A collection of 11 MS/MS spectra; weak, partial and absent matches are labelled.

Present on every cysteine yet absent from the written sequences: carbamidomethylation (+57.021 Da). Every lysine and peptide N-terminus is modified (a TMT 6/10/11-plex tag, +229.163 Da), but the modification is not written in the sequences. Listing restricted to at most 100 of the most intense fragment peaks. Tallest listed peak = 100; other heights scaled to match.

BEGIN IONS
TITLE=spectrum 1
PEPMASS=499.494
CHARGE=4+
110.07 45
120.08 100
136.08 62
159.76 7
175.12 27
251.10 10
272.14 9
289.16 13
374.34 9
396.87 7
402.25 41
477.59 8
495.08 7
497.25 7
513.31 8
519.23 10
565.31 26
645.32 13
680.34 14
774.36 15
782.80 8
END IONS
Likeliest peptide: DYHEHGSLFDYLNR [near certain]
Matched peaks:
ion	m/z
immonium H	110.07
immonium F	120.08
immonium Y	136.08
y1	175.12
y2-NH3	272.14
y2	289.16
y3	402.25
b7-H2O 2+	519.23
y4	565.31
b3	645.32
y5	680.34
b4	774.36

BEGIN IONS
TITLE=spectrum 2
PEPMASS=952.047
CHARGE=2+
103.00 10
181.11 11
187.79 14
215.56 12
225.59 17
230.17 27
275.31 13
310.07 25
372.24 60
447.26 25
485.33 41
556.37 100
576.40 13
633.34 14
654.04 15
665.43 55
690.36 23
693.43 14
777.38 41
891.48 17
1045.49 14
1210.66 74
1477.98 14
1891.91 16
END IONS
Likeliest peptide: AALAHPFFQDVTK [likely]
Matched peaks:
ion	m/z
whole tag	230.17
b2	372.24
b3	485.33
b4	556.37
y3	576.40
a5	665.43
b5	693.43
y8	1210.66

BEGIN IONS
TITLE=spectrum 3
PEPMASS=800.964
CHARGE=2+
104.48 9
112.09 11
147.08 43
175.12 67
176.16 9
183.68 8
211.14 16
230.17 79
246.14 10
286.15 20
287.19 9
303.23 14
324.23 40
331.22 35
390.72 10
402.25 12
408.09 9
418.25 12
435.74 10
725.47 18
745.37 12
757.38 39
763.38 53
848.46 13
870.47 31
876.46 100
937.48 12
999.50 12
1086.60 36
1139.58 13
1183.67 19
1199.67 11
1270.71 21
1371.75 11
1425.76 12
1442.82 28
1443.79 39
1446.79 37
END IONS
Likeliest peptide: TSGSGSGLPLLVQR [near certain]
Matched peaks:
ion	m/z
immonium R-NH3	112.09
y1	175.12
int(LP)	211.14
whole tag	230.17
y2-NH3	286.15
a1	303.23
int(LPL)	324.23
b1	331.22
y3	402.25
b2	418.25
y6	725.47
b7-H2O	745.37
b7	763.38
a8	848.46
b8	876.46
b10	1086.60
y12	1183.67
b11	1199.67
y13	1270.71

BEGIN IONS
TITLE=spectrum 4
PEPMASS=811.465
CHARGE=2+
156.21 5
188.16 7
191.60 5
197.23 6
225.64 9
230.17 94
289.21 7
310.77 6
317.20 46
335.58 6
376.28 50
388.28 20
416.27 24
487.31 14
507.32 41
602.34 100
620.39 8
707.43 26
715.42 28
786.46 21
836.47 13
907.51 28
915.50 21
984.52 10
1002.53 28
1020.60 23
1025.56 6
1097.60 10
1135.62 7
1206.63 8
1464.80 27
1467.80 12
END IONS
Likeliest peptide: SVADLAESIMK [near certain]
Matched peaks:
ion	m/z
whole tag	230.17
a1	289.21
b1	317.20
y1	376.28
a2	388.28
b2	416.27
b3	487.31
y2	507.32
b4	602.34
y3	620.39
y4	707.43
b5	715.42
b6	786.46
y5	836.47
y6	907.51
b7	915.50
b8-H2O	984.52
b8	1002.53
y7	1020.60
b9-H2O	1097.60
y8	1135.62

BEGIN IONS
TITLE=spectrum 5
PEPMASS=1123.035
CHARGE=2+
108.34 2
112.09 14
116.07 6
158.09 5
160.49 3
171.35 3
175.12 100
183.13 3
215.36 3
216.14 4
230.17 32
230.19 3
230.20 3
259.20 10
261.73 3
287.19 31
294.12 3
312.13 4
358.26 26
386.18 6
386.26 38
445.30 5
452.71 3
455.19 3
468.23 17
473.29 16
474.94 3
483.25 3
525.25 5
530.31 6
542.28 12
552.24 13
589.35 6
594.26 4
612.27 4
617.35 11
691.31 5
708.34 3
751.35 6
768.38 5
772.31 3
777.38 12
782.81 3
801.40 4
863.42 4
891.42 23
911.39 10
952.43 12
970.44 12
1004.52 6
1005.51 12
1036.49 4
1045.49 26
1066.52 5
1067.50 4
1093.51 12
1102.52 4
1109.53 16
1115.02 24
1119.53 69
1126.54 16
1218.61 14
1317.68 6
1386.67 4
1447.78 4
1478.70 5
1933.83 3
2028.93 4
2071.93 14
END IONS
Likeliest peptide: GVSGSCNIDVVCPEGD(-18.01)GRR [very likely]
Matched peaks:
ion	m/z
immonium R-NH3	112.09
y1-NH3	158.09
y1	175.12
whole tag	230.17
a1	259.20
b1	287.19
a2	358.26
b2	386.26
a3	445.30
y4-NH3	468.23
b3	473.29
y5-NH3	525.25
b4	530.31
y5	542.28
a5	589.35
int(PEGD(-18.01)GR)	594.26
b5	617.35
y7-NH3	751.35
y7	768.38
b6	777.38
a7	863.42
b7	891.42
y8-NH3	911.39
b8	1004.52
b9-NH3	1102.52
y10-NH3	1109.53
b9	1119.53
y10	1126.54
b10	1218.61
b11	1317.68

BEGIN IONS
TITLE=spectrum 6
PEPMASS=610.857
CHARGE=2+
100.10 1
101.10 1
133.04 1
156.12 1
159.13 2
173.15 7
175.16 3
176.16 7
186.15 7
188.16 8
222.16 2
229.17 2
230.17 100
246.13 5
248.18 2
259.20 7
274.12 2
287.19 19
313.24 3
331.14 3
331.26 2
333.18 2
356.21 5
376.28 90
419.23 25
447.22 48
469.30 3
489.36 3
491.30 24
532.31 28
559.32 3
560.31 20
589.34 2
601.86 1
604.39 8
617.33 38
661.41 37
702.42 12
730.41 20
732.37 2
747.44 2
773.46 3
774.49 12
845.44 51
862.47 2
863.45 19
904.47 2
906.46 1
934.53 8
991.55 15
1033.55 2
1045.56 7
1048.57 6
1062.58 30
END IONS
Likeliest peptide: GCIGIDK [near certain]
Matched peaks:
ion	m/z
immonium C(cam)	133.04
whole tag	230.17
int(CI-CO)	246.13
a1	259.20
int(CI)	274.12
b1	287.19
int(CIG)	331.14
y1	376.28
a2	419.23
b2	447.22
y2	491.30
a3	532.31
b3	560.31
a4	589.34
precursor-H2O 2+	601.86
y3	604.39
b4	617.33
y4	661.41
a5	702.42
b5	730.41
y5	774.49
b6	845.44
y6	934.53

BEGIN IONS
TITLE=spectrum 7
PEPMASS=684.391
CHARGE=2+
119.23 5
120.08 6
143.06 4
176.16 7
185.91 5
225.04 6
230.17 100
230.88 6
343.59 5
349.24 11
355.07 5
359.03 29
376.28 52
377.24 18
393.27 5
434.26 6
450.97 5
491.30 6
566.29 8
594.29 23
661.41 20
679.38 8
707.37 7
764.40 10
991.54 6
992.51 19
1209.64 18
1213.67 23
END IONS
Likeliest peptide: FGCIGIDK [near certain]
Matched peaks:
ion	m/z
immonium F	120.08
whole tag	230.17
a1	349.24
y1	376.28
b1	377.24
b2	434.26
y2	491.30
a3	566.29
b3	594.29
y4	661.41
a4	679.38
b4	707.37
b5	764.40
y7	991.54
b7	992.51

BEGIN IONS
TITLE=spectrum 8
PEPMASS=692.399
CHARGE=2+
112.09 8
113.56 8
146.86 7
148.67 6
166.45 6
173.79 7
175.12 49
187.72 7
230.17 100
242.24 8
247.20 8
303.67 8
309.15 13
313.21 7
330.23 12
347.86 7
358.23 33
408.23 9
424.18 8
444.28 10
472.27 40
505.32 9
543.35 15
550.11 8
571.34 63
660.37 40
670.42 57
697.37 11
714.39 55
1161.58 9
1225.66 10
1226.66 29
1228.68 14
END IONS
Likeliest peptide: QNVVPAGTVNR [near certain]
Matched peaks:
ion	m/z
immonium R-NH3	112.09
y1	175.12
whole tag	230.17
a1	330.23
b1	358.23
a2	444.28
b2	472.27
a3	543.35
b3	571.34
y7-NH3	697.37
y7	714.39

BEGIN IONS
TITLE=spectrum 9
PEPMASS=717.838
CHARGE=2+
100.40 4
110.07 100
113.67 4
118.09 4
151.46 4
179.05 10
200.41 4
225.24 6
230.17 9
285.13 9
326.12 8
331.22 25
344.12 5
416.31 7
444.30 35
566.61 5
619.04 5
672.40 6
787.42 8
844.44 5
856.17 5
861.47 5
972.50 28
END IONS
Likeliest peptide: TIPMDGQHFC [near certain]
Matched peaks:
ion	m/z
immonium H	110.07
y1	179.05
whole tag	230.17
int(HF)	285.13
y2	326.12
b1	331.22
a2	416.31
b2	444.30
b4	672.40
b5	787.42
b6	844.44
b7	972.50

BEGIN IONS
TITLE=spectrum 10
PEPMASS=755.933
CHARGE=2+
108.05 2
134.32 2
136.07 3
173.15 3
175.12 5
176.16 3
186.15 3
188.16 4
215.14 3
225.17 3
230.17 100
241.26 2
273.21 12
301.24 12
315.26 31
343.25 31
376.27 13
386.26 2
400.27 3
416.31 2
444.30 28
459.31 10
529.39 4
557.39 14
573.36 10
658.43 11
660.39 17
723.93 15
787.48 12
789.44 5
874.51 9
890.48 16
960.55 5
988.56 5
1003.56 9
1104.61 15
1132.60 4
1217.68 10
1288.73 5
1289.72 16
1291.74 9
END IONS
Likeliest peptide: ITITESNM(+15.99)K [near certain]
Matched peaks:
ion	m/z
whole tag	230.17
a1	315.26
b1	343.25
y1	376.27
a2	416.31
b2	444.30
y2-CH4SO	459.31
a3	529.39
b3	557.39
y3-CH4SO	573.36
b4	658.43
y4-CH4SO	660.39
precursor-CH4SO 2+	723.93
b5	787.48
y5-CH4SO	789.44
b6	874.51
y6-CH4SO	890.48
a7	960.55
b7	988.56
y7-CH4SO	1003.56
y8-CH4SO	1104.61

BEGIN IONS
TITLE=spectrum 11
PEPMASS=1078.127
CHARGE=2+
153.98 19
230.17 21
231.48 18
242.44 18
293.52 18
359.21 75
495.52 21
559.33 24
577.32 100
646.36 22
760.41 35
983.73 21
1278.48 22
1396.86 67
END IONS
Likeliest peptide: ELSSNPPLATILIPPHAR [very likely]
Matched peaks:
ion	m/z
whole tag	230.17
b1	359.21
b3	559.33
y5	577.32
b4	646.36
b5	760.41

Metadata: The sample derives from Homo sapiens. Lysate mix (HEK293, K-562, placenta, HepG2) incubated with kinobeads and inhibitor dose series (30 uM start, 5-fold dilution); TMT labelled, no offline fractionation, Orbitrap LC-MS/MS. The proteins had been digested by trypsin.